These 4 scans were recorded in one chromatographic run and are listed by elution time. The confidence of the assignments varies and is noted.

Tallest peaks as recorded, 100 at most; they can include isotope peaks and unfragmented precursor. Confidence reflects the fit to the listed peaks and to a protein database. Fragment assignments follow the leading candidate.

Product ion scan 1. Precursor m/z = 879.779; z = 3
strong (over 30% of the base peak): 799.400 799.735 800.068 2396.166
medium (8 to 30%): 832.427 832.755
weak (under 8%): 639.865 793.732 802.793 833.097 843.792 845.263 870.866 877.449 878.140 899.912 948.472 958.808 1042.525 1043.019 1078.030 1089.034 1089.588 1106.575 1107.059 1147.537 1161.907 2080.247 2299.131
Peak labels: 948.472 = y18(2+), 1042.525 = y20(2+) +ST, 1078.030 = y21(2+) +A, 2299.131 = y23 +SG, 2396.166 = y24 +P, 799.400 = b10, 1043.019 = y20(2+) isotope
Likeliest peptide: AAVPSGASTGEFEALELRDGGAAYLGK (prob. 60%)

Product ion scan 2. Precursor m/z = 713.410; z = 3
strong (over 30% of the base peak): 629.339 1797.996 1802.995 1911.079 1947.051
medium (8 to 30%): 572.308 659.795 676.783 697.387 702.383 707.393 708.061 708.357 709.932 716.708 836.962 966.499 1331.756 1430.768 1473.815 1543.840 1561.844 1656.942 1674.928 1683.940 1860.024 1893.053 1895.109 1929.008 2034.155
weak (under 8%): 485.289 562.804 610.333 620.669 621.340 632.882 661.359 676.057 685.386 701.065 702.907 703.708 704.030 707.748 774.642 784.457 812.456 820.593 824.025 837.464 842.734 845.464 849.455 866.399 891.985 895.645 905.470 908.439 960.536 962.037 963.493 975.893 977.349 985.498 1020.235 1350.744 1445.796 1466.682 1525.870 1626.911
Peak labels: 485.289 = y4, 572.308 = y5 +S, 685.386 = y6 +I, 784.457 = y7 +V, 1525.870 = y13, 1626.911 = y14 +T, 1683.940 = y15 +G, 1797.996 = y16 +N, 1911.079 = y17 +L, 621.340 = b11(2+), 1893.053 = y17-H2O, 1947.051 = b18-NH3, 707.393 = precursor-H2O(3+)
Likeliest peptide: NILNGTVFREPIVISNVPR (prob. 98%)
Backbone bonds with an ion: 10 of 18; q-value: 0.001

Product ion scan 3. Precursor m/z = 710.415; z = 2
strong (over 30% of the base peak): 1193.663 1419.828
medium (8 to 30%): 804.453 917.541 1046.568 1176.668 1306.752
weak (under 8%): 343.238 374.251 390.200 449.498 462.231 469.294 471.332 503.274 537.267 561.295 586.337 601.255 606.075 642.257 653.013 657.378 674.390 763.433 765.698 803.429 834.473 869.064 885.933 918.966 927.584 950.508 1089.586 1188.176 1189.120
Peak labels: 343.238 = y3 +VPK, 471.332 = y4 +K, 804.453 = y7 +FAD, 917.541 = y8 +L, 1046.568 = y9 +E, 1193.663 = y10 +F, 1306.752 = y11 +I, 374.251 = b3 +IIF, 763.433 = b6 +ELF, 834.473 = b7 +A, 1176.668 = b10 +DKV, 1419.828 = precursor, 390.200 = internal IFE
Likeliest peptide: IIFELFADKVPK (prob. 99%)
Backbone bonds with an ion: 10 of 11; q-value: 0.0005

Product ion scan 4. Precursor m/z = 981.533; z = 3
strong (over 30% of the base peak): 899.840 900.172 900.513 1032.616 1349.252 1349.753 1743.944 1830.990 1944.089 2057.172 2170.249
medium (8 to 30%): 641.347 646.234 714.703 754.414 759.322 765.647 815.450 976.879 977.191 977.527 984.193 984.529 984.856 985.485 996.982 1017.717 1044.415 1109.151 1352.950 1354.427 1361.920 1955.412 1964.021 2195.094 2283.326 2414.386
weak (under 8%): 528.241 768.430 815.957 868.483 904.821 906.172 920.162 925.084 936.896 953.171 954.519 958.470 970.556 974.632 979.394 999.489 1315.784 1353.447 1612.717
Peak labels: 1032.616 = y9, 815.450 = y15(2+), 1743.944 = y16 +N, 1830.990 = y17 +S, 1944.089 = y18 +I, 2057.172 = y19 +I, 2170.249 = y20 +L, 2283.326 = y21 +L, 2414.386 = y22 +M, 999.489 = b9, 815.957 = y15(2+) isotope
Likeliest peptide: AC(cam)PEAMLLIISNPVNSTVPIVAETFKK (prob. 90%)
Backbone bonds with an ion: 9 of 26; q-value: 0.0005

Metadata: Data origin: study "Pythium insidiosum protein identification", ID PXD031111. organism=Pythium sp. PV So7. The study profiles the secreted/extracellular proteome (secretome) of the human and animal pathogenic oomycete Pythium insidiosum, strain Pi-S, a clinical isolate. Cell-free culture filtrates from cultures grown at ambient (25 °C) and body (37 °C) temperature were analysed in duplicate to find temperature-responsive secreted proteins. Experimental condition: strain: Pi-S; material: cell-free culture filtrate; medium: Sabouraud dextrose broth; time: 7 days; treatment: 37 °C (body temperature). The protease here was trypsin. The instrument was Bruker Daltonics micrOTOF series.